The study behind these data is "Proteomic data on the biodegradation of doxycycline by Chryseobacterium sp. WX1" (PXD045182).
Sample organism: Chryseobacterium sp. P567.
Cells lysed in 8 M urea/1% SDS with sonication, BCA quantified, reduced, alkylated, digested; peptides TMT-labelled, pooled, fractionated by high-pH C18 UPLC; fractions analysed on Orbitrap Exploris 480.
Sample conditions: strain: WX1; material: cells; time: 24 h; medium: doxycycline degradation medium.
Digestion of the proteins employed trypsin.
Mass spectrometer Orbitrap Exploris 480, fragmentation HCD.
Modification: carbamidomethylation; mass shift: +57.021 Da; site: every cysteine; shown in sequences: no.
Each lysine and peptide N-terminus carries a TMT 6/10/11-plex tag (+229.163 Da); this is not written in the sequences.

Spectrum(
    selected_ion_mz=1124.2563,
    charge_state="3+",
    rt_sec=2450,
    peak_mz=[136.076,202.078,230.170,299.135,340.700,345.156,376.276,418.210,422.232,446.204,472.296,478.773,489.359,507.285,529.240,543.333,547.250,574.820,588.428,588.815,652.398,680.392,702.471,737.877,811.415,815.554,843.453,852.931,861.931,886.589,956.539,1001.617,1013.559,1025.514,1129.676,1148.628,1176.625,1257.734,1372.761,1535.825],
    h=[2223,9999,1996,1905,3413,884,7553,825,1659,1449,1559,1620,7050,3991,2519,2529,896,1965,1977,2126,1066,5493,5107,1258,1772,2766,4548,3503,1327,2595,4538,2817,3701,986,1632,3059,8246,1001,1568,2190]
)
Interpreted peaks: 1176.625 [b8] | 376.276 [y1] | 489.359 [y2] | 680.392 [b4] | 702.471 [y4] | 843.453 [b5] | 956.539 [b6] | 507.285 [b7²⁺] | 1013.559 [b7] | 852.931 [b13-H2O²⁺] | 340.700 [b4²⁺] | 1148.628 [a8] | 1001.617 [y7] | 815.554 [y5] | 886.589 [y6] | 543.333 [b3] | 136.076 [Y immonium] | 1535.825 [y11] | 588.815 [b8²⁺] | 230.170 [whole tag] | 588.428 [y3] | 299.135 [PSN internal] | 811.415 [b12²⁺] | 422.232 [b5²⁺] | 1129.676 [y8] | 478.773 [b6²⁺] | 1372.761 [y10] | 472.296 [b2] | 446.204 [PSNF internal] | 861.931 [b13²⁺] | 737.877 [b11²⁺] | 652.398 [a4] | 1257.734 [y9] | 547.250 [PSNFT internal]
Possible sequences:
1) IEAHYLGYPSNFTIYDQQDALNVIK, fairly high
Calculated mass: 3369.7651 Da; Precursor error: -5.3 ppm; Share of listed intensity explained: 85%; Cleavages seen: 21 of 24; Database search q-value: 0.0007